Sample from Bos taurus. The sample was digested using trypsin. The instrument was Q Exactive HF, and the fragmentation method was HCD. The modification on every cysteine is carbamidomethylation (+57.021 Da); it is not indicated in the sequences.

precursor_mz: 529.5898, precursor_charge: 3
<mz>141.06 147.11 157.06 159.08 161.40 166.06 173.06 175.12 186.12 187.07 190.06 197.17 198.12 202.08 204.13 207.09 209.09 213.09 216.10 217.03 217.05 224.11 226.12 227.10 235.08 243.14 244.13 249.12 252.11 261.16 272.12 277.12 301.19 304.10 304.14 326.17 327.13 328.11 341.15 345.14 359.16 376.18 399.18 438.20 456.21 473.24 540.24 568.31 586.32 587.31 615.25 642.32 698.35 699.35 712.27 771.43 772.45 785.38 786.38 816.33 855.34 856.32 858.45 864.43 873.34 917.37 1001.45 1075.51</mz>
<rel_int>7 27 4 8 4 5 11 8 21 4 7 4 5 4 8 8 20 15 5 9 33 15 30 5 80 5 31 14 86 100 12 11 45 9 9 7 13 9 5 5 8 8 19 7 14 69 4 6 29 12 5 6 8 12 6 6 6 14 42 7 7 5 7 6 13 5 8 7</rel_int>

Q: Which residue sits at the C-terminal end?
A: Lysine [K].

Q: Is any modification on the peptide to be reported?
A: The answer is no.

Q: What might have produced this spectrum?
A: NHFESNSGKLPDNK, 0.99

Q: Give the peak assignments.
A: 147.11 is y1, 186.12 is int(GK), 202.08 is int(SN), 213.09 is int(PD), 224.11 is a2, 235.08 is b2-NH3, 243.14 is y2-H2O, 244.13 is y2-NH3, 249.12 is int(FE-CO), 252.11 is b2, 261.16 is y2, 277.12 is int(FE), 326.17 is int(LPD), 327.13 is int(PDN), 359.16 is y3-NH3, 376.18 is y3, 399.18 is b3, 456.21 is y4-NH3, 473.24 is y4, 568.31 is y5-H2O, 586.32 is y5, 615.25 is b5, 712.27 is b6-NH3, 771.43 is y7, 816.33 is b7, 855.34 is b8-H2O, 856.32 is b8-NH3, 873.34 is b8, 1001.45 is b9

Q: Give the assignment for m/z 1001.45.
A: m/z 1001.45 is identified as b9, representing the first 9 residues (NHFESNSGK), charge 1+.

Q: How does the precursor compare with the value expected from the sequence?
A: The deviation from the calculated m/z of 529.5901 is -0.6 ppm.